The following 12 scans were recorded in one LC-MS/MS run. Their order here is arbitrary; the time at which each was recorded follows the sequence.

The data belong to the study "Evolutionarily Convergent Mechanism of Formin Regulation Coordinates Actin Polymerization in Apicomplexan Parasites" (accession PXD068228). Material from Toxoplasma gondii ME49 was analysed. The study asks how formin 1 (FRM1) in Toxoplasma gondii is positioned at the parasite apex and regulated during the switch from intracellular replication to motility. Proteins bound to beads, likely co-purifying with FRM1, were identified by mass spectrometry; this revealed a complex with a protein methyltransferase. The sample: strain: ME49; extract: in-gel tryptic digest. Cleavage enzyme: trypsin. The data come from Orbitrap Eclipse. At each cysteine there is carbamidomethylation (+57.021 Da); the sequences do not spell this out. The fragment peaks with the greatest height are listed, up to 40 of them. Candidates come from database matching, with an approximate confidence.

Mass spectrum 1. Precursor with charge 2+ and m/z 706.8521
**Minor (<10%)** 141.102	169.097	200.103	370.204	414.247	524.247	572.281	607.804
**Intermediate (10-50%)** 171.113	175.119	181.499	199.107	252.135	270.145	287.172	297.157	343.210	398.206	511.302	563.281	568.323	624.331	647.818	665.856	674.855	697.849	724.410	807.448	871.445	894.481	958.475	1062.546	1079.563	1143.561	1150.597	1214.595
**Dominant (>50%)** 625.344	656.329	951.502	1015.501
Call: TPAQGSM(ox)VGGPAPAR
ID confidence: firm
Peak assignments: y1 at 175.119, y3 at 343.210, y4 at 414.247, y5 at 511.302, y6 at 568.323, y7 at 625.344, y8 at 724.410, y9 at 871.445, y10 at 958.475, y11 at 1015.501, y12 at 1143.561, y12^2+ at 572.281, y13 at 1214.595, y13^2+ at 607.804, y14^2+ at 656.329, b2 at 199.107, b3 at 270.145, b4 at 398.206, y9-64 at 807.448, y10-64 at 894.481, y11-64 at 951.502, y12-64 at 1079.563, y12-18^2+ at 563.281, y13-64 at 1150.597, y14-64^2+ at 624.331, y14-17^2+ at 647.818, b3-18 at 252.135, b6-18 at 524.247, a2 at 171.113, p-64^2+ at 674.855, p-18^2+ at 697.849, internal PA-28 at 141.102, internal PA at 169.097, internal AQ at 200.103, internal PAQ at 297.157
Recorded at 16.5 min

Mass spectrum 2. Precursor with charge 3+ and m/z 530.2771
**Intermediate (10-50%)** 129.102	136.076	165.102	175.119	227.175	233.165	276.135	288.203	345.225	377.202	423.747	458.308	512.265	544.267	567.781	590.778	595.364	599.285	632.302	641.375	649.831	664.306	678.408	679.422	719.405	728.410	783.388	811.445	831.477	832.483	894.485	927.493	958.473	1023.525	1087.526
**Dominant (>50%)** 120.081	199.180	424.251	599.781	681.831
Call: ILFQEM(ox)SEHLGLR
ID confidence: firm
Peak assignments: y1 at 175.119, y2 at 288.203, y3 at 345.225, y4 at 458.308, y5 at 595.364, y7 at 811.445, y8 at 958.473, y9 at 1087.526, y9^2+ at 544.267, y11^2+ at 681.831, b2 at 227.175, y8-64 at 894.485, y9-64 at 1023.525, y9-64^2+ at 512.265, y10-18^2+ at 599.285, y10-17^2+ at 599.781, y11-64^2+ at 649.831, a2 at 199.180, internal FQ at 276.135, F immonium at 120.081
Recorded at 63.5 min

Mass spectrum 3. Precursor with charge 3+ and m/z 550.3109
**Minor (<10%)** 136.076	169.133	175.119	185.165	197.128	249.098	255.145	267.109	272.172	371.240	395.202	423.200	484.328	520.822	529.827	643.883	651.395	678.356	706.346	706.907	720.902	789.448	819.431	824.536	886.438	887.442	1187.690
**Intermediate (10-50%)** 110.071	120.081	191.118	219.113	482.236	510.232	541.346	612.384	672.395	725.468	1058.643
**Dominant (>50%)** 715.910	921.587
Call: AFSGVEHPVIAGIVPR
ID confidence: firm
Peak assignments: y1 at 175.119, y2 at 272.172, y3 at 371.240, y4 at 484.328, y5 at 541.346, y6 at 612.384, y7 at 725.468, y8 at 824.536, y9 at 921.587, y10 at 1058.643, y10^2+ at 529.827, y11 at 1187.690, y12^2+ at 643.883, y13^2+ at 672.395, y14^2+ at 715.910, y15^2+ at 789.448, b2 at 219.113, y2-17 at 255.145, y14-18^2+ at 706.907, a2 at 191.118, internal PV-28 at 169.133, internal PV at 197.128, internal EH-18 at 249.098, internal EH at 267.109, internal GVEH at 423.200, H immonium at 110.071, F immonium at 120.081
Recorded at 69.7 min

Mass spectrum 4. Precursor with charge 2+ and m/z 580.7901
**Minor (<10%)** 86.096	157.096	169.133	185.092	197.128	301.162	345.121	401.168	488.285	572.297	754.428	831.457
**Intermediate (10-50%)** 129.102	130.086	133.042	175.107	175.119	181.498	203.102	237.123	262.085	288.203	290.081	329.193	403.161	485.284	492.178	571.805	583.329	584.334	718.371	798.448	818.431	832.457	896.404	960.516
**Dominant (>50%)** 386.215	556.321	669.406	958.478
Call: TTCEIAVGPGR
ID confidence: firm
Peak assignments: y1 at 175.119, y3 at 329.193, y4 at 386.215, y5 at 485.284, y6 at 556.321, y7 at 669.406, y8 at 798.448, y9 at 958.478, b2 at 203.102, b4 at 492.178, b2-18 at 185.092, b3-18 at 345.121, a2 at 175.107, internal VG-28 at 129.102, internal VG at 157.096, internal TC at 262.085, internal CE at 290.081, L/I immonium at 86.096, C(cam) immonium at 133.042
Apparently also in the isolation window: GSRPGKPVQLTEAEIR, 3+, precursor 579.99. Ions: y2 at 288.203, b3 at 301.162, y4 at 488.285, b6 at 583.329, y6 at 718.371, y7 at 831.457
Recorded at 28.1 min

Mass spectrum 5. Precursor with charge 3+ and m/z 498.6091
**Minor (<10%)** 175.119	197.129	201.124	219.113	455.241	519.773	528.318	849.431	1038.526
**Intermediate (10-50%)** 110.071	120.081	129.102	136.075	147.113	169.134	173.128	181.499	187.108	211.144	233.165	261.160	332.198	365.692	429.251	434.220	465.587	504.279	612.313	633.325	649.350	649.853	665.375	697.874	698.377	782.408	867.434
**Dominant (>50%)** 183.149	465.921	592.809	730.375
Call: VPLFAVHPETQQK
ID confidence: firm
Peak assignments: y1 at 147.113, y4 at 504.279, y5 at 633.325, y6 at 730.375, y6^2+ at 365.692, y7 at 867.434, y7^2+ at 434.220, y10^2+ at 592.809, y11^2+ at 649.350, y12^2+ at 697.874, y12^3+ at 465.587, b2 at 197.129, b5 at 528.318, y1-18 at 129.102, y7-18 at 849.431, a2 at 169.134, internal PL-28 at 183.149, internal PL at 211.144, internal FA at 219.113, internal LF-28 at 233.165, internal LF at 261.160, internal LFA at 332.198, internal PLFA at 429.251, internal FAVH at 455.241, internal PLFAVH at 665.375, H immonium at 110.071, F immonium at 120.081, y12^3+ isotope at 465.921, y11^2+ isotope at 649.853
Recorded at 46.1 min

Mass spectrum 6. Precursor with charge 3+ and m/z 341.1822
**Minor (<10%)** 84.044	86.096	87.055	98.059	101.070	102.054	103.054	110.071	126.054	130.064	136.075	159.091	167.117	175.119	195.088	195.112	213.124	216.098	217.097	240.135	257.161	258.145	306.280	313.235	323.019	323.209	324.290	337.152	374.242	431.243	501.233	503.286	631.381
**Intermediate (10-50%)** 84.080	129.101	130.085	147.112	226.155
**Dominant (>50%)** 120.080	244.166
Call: FNEKEVQK
ID confidence: firm
Peak assignments: y1 at 147.112, y3 at 374.242, y4 at 503.286, y5 at 631.381, y1-18 at 129.101, y1-17 at 130.085, y2-18 at 257.161, y2-17 at 258.145, internal NEKE at 501.233, E-18 immonium at 84.044, K-17 immonium at 84.080, N immonium at 87.055, Q immonium at 101.070, E immonium at 102.054, F immonium at 120.080
Recorded at 12.7 min

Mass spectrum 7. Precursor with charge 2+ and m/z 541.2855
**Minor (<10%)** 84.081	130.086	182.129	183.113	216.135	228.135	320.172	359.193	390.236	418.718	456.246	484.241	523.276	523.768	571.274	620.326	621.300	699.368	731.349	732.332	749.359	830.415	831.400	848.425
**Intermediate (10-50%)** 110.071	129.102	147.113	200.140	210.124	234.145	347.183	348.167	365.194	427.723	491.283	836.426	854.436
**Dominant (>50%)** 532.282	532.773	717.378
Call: QVHPETGVSK
ID confidence: firm
Peak assignments: y1 at 147.113, y2 at 234.145, y4 at 390.236, y5 at 491.283, y6 at 620.326, y7 at 717.378, y7^2+ at 359.193, y8 at 854.436, y8^2+ at 427.723, b2 at 228.135, b3 at 365.194, b7 at 749.359, b8 at 848.425, y1-18 at 129.102, y1-17 at 130.086, y2-18 at 216.135, y7-18 at 699.368, y8-18 at 836.426, y8-18^2+ at 418.718, b2-18 at 210.124, b3-18 at 347.183, b3-17 at 348.167, b7-18 at 731.349, b7-17 at 732.332, b8-18 at 830.415, b8-17 at 831.400, a2 at 200.140, p-18^2+ at 532.282, p-17^2+ at 532.773, internal PETGV at 484.241, internal PETGVS at 571.274, K-17 immonium at 84.081, H immonium at 110.071
Recorded at 11.9 min

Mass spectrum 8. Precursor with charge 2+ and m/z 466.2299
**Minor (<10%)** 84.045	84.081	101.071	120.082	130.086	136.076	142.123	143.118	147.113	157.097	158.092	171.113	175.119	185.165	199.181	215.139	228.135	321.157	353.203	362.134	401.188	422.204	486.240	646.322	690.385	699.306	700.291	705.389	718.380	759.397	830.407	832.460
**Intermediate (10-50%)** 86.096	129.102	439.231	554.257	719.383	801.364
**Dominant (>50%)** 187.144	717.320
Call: TIYDTYR
ID confidence: firm
Peak assignments: y1 at 175.119, y3 at 439.231, y4 at 554.257, y5 at 717.320, y6 at 830.407, b2 at 215.139, y1-17 at 158.092, y2-17 at 321.157, y3-17 at 422.204, y5-18 at 699.306, y5-17 at 700.291, a2 at 187.144, L/I immonium at 86.096, Y immonium at 136.076
Recorded at 28.8 min

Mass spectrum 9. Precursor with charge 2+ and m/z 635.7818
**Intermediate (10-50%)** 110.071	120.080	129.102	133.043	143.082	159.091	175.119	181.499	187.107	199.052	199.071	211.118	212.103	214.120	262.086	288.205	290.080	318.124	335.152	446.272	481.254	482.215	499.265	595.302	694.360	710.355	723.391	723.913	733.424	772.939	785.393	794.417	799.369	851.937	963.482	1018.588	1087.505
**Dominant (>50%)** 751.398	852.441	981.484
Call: CEETGVLFCR
ID confidence: firm
Peak assignments: y1 at 175.119, y2 at 335.152, y3 at 482.215, y4 at 595.302, y5 at 694.360, y6 at 751.398, y7 at 852.441, y8 at 981.484, b2 at 290.080, y2-17 at 318.124, y8-18 at 963.482, a1 at 133.043, a2 at 262.086, F immonium at 120.080
Recorded at 49.1 min

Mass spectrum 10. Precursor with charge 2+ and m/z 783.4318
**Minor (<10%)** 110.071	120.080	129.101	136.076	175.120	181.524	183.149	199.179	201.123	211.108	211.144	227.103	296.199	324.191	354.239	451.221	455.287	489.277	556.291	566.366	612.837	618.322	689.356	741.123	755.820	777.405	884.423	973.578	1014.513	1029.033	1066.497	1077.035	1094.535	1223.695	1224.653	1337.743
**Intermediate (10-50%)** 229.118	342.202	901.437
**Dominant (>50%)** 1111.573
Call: EVLLPLPDAEGLSGR
ID confidence: firm
Peak assignments: y1 at 175.120, y5 at 489.277, y6 at 618.322, y7 at 689.356, y9 at 901.437, y9^2+ at 451.221, y10 at 1014.513, y11 at 1111.573, y11^2+ at 556.291, y12 at 1224.653, y12^2+ at 612.837, y13 at 1337.743, b2 at 229.118, b3 at 342.202, b4 at 455.287, y11-17 at 1094.535, b2-18 at 211.108, b3-18 at 324.191, a2 at 201.123, internal LP-28 at 183.149, internal LP at 211.144
Recorded at 89.0 min

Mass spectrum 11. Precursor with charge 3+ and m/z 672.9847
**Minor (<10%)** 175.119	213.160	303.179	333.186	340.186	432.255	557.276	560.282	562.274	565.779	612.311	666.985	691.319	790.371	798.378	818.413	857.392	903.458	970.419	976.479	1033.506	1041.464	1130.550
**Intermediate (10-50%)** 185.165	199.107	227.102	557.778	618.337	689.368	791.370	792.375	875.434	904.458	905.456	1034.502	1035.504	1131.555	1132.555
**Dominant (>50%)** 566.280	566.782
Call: GDSRPVGEGDATGEAWVASR
ID confidence: firm
Peak assignments: y1 at 175.119, y3 at 333.186, y4 at 432.255, y5 at 618.337, y6 at 689.368, y7 at 818.413, y8 at 875.434, y9 at 976.479, b6 at 612.311, b8 at 798.378, b10 at 970.419, b11 at 1041.464, y16-18^2+ at 792.375, p-18^3+ at 666.985
Recorded at 43.8 min

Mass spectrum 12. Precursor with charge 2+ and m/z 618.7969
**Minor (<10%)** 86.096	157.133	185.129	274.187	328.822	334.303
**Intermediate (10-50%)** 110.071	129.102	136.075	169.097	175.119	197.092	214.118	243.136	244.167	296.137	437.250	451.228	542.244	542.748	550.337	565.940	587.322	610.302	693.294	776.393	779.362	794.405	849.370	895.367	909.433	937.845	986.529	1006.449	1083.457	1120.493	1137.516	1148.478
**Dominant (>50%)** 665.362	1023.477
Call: VNNDEDLYVR
ID confidence: firm
Peak assignments: y1 at 175.119, y2 at 274.187, y3 at 437.250, y4 at 550.337, y5 at 665.362, y6 at 794.405, y7 at 909.433, y8 at 1023.477, y9 at 1137.516, b2 at 214.118, y6-18 at 776.393, y8-17 at 1006.449, y9-17 at 1120.493, b2-17 at 197.092, L/I immonium at 86.096, Y immonium at 136.075
Recorded at 32.6 min